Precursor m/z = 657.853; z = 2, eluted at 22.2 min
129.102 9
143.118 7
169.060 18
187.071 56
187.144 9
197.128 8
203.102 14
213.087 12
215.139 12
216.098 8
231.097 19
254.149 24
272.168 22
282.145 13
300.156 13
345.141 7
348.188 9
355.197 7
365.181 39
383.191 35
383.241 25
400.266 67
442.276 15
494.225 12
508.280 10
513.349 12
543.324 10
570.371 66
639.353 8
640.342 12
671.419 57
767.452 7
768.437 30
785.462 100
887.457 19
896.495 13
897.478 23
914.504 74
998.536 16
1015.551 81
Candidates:
- EGLTENTGLPRK 99%
PTMs: none | Elemental formula: C55H95N17O20 | Theoretical neutral mass: 1313.6939 Da | Share of listed intensity explained: 80% | Neutral mass: 1313.691 Da
Peak identities: [(129.10, "y(1)-H2O"), (169.06, "b(2)-H2O"), (187.07, "b(2)"), (187.14, "internal LT-CO"), (197.13, "internal LT-H2O"), (203.10, "internal TE-CO"), (213.09, "internal TE-H2O"), (215.14, "internal LT"), (216.10, "internal NT"), (231.10, "internal TE"), (282.15, "b(3)-H2O"), (300.16, "b(3)"), (345.14, "internal TEN"), (383.19, "b(4)-H2O"), (383.24, "y(3)-NH3"), (400.27, "y(3)"), (508.28, "y(9)++"), (513.35, "y(4)"), (570.37, "y(5)"), (671.42, "y(6)"), (767.45, "y(7)-H2O"), (768.44, "y(7)-NH3"), (785.46, "y(7)"), (896.50, "y(8)-H2O"), (897.48, "y(8)-NH3"), (914.50, "y(8)"), (1015.55, "y(9)")]

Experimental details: Sample conditions: run type: standard. The fragments were produced by HCD. Source: synthetic peptides.